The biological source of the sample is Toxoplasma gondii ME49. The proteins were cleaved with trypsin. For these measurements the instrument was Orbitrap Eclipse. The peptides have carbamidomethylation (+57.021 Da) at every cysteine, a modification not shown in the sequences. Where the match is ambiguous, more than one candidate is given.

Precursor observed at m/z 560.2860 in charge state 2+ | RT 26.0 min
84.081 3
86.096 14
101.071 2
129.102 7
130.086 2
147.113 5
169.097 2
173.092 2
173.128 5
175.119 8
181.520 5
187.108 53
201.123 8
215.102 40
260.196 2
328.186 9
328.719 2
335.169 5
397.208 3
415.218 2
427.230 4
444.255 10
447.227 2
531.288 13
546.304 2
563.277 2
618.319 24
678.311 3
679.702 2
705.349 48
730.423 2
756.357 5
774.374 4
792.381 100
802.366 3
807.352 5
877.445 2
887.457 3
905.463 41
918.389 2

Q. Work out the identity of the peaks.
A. 175.119 [y(1)]; 444.255 [y(4)]; 531.288 [y(5)]; 618.319 [y(6)]; 705.349 [y(7)]; 792.381 [y(8)]; 905.463 [y(9)]; 215.102 [b(2)]; 328.186 [b(3)]; 415.218 [b(4)]; 427.230 [y(4)-NH3]; 774.374 [y(8)-H2O]; 887.457 [y(9)-H2O]; 397.208 [b(4)-H2O]; 187.108 [a(2)]; 169.097 [internal PA]; 173.092 [internal AT]; 173.128 [internal LS-CO]; 201.123 [internal LS]; 86.096 [imm L/I]

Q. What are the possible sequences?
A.
* DVLSSSSPATR - confident, 99%

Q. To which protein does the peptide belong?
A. Uncharacterized protein (TGME49_258970, S8F418), residues 1000 to 1010.

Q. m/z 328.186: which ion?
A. The peak at m/z 328.186 is the ion b(3), which here means the first 3 residues (DVL), charge 1+.